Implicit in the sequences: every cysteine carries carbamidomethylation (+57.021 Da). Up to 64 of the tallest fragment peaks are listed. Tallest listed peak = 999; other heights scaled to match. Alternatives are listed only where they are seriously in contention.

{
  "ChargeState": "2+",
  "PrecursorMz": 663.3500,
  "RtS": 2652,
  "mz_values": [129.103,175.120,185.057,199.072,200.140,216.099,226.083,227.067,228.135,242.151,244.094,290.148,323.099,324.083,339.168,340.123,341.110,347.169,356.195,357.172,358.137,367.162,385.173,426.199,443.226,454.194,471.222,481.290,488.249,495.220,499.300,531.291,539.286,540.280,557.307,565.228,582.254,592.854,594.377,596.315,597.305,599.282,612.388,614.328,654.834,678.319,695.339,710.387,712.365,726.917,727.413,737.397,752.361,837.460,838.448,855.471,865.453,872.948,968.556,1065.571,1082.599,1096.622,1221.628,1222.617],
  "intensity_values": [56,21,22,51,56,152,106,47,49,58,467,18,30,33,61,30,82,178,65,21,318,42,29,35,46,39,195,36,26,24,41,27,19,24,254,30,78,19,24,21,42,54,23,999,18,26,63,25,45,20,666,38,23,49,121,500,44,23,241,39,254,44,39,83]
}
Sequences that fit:
#1 NENLQLGPLGRD, very likely
Modifications: none
Chemical formula: C55H92N18O20
Theoretical neutral mass: 1324.6735 Da
Precursor error: +9.0 ppm
Intensity explained: 85%
Backbone bonds with an ion: 8 of 11
Species: Homo sapiens
Measured neutral mass: 1324.685 Da
Order not fixed by the main ion series: N1-E2, P8-L9, R11-D12
Labelled peaks: 200.140 = internal NL-CO; 216.099 = a2; 226.083 = b2-H2O; 227.067 = b2-NH3; 228.135 = internal NL; 242.151 = internal LQ; 244.094 = b2; 290.148 = y2; 340.123 = b3-H2O; 341.110 = b3-NH3; 347.169 = y3; 356.195 = internal NLQ; 358.137 = b3; 443.226 = y4-NH3; 454.194 = b4-NH3; 471.222 = b4; 540.280 = y5-NH3; 557.307 = y5; 582.254 = b5-NH3; 596.315 = y6-H2O; 597.305 = y6-NH3; 599.282 = b5; 614.328 = y6; 654.834 = parent-NH3(2+); 695.339 = b6-NH3; 710.387 = y7-NH3; 712.365 = b6; 727.413 = y7; 752.361 = b7-NH3; 837.460 = y8-H2O; 838.448 = y8-NH3; 855.471 = y8; 968.556 = y9; 1065.571 = y10-NH3; 1082.599 = y10

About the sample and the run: The biological source of the sample is Homo sapiens. These are HCD spectra.